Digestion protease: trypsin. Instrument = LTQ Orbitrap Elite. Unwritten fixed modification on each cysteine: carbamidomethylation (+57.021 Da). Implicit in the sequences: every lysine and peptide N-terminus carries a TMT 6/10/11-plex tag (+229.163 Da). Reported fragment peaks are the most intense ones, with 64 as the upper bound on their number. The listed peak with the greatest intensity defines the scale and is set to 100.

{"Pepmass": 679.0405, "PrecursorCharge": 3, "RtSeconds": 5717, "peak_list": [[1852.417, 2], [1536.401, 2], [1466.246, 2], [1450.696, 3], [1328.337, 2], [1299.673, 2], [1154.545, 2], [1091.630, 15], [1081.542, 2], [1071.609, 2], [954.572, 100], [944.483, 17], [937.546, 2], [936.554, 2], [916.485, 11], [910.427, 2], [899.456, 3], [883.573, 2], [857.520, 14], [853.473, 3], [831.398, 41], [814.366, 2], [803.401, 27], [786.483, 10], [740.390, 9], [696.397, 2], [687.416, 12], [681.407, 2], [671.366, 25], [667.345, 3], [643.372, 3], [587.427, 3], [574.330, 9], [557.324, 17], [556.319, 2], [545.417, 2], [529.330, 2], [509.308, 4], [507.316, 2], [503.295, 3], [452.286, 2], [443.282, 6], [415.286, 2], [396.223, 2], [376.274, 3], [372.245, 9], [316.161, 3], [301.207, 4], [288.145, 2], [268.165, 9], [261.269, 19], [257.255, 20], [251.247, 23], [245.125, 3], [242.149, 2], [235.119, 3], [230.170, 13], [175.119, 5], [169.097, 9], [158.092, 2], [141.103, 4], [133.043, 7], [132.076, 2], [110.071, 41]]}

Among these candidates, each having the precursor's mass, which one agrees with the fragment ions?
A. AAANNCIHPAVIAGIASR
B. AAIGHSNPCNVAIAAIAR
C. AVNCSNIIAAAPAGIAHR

AAANNCIHPAVIAGIASR, option A.

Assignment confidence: secure, 99%
Labelled peaks: 175.119 [y1]; 503.295 [y5]; 574.330 [y6]; 687.416 [y7]; 786.483 [y8]; 857.520 [y9]; 954.572 [y10]; 1091.630 [y11]; 301.207 [b1]; 372.245 [b2]; 443.282 [b3]; 557.324 [b4]; 671.366 [b5]; 831.398 [b6]; 944.483 [b7]; 1081.542 [b8]; 158.092 [y1-NH3]; 245.125 [y2-NH3]; 316.161 [y3-NH3]; 556.319 [y6-H2O]; 936.554 [y10-H2O]; 937.546 [y10-NH3]; 814.366 [b6-NH3]; 415.286 [a3]; 529.330 [a4]; 643.372 [a5]; 803.401 [a6]; 916.485 [a7]; 141.103 [internal PA-CO]; 169.097 [internal PA]; 235.119 [internal HP]; 242.149 [internal IAG]; 268.165 [internal PAV]; 452.286 [internal PAVIA]; 509.308 [internal PAVIAG]; 110.071 [imm(H)]; 133.043 [imm(C(cam))]; 230.170 [whole tag]
Probably co-isolated: KPQAPFDQCMK (3+), giving 376.274 [y1]; 507.316 [y2]; 667.345 [y3]; 883.573 [b4]; 910.427 [y5]; 1450.696 [y10]